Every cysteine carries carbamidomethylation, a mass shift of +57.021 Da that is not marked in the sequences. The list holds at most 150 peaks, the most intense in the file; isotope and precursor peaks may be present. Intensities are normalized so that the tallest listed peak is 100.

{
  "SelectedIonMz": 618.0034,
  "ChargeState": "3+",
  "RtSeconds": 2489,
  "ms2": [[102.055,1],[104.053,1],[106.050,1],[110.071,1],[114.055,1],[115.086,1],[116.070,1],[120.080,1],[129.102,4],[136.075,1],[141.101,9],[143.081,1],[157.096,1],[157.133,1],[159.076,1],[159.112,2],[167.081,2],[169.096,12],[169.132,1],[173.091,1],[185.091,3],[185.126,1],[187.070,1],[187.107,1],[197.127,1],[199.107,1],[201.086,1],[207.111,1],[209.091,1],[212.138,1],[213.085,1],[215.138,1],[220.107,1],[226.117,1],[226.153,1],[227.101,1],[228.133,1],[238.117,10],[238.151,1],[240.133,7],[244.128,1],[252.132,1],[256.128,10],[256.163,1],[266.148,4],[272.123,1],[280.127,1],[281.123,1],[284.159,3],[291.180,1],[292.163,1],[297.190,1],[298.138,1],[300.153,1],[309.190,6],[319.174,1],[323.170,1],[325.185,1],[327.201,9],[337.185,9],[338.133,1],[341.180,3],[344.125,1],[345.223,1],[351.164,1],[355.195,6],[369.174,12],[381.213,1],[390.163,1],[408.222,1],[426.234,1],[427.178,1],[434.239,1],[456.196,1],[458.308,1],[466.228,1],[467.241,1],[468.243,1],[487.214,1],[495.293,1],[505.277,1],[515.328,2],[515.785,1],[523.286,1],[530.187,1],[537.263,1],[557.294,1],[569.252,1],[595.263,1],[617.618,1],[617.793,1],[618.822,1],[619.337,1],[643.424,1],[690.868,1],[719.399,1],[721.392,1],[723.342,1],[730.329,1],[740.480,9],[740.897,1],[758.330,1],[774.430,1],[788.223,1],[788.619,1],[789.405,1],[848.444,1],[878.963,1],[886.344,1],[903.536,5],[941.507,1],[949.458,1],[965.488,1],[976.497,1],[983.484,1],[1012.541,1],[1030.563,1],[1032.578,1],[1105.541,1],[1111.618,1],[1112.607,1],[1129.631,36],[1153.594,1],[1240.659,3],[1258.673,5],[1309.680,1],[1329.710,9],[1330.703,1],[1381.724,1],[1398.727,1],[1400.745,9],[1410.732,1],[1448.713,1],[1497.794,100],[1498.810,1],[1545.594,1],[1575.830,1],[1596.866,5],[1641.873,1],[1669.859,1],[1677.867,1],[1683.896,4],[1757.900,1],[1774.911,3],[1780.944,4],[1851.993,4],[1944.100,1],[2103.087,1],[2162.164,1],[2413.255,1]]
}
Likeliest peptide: APSVPAAEPEYPKGIRAV
Probability correct: 0.99
Molecular formula: C84H134N22O25; Theoretical neutral mass: 1850.9890 Da; Error: -0.4 ppm; Explained intensity: 86%; Bonds covered: 15 of 17; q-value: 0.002; Source protein: Adenylate kinase 2, mitochondrial (AK2, P54819); Location: 2-19; Observed mass: 1850.988 Da; Order taken from the database: R16-V18
Identified fragments: 345.223 [y3], 458.308 [y4], 515.328 [y5], 643.424 [y6], 740.480 [y7], 903.536 [y8], 1032.578 [y9], 1129.631 [y10], 1258.673 [y11], 1329.710 [y12], 1400.745 [y13], 1497.794 [y14], 1596.866 [y15], 1683.896 [y16], 1780.944 [y17], 169.096 [b2], 256.128 [b3], 355.195 [b4], 523.286 [b6], 949.458 [b10], 1111.618 [y10-H2O], 1112.607 [y10-NH3], 1240.659 [y11-H2O], 238.117 [b3-H2O], 337.185 [b4-H2O], 434.239 [b5-H2O], 505.277 [b6-H2O], 141.101 [a2], 228.133 [a3], 327.201 [a4], 495.293 [a6], 1851.993 [p], 115.086 [internal-AA-CO], 143.081 [internal-AA], 157.096 [internal-PS-CO], 159.112 [internal-SV-CO], 167.081 [internal-PS-H2O], 169.132 [internal-VP-CO], 173.091 [internal-AE-CO], 185.091 [internal-PS], 187.107 [internal-SV], 197.127 [internal-VP], 199.107 [internal-EP-CO], 201.086 [internal-AE], 209.091 [internal-EP-H2O], 226.153 [internal-PK], 227.101 [internal-EP], 240.133 [internal-PAA], 266.148 [internal-PSV-H2O], 272.123 [internal-AAE], 280.127 [internal-AEP-H2O], 284.159 [internal-PSV], 298.138 [internal-AEP], 369.174 [internal-PAAE], 381.213 [internal-PSVP], 390.163 [internal-PEY], 427.178 [internal-AEPE], 466.228 [internal-PAAEP], 487.214 [internal-PEYP], 102.055 [imm E], 136.075 [imm Y], 1330.703 [y12 iso1], 1498.810 [y14 iso1]

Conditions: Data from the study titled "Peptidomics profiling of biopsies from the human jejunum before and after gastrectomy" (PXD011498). The analysed material came from Homo sapiens. The sample: material: jejunum biopsy tissue; extract: peptides, guanidine HCl homogenate, acetonitrile precipitation, HLB solid phase extraction, reduced and alkylated. Data were acquired on peptides that had not been treated with a protease. Instrument: Q Exactive.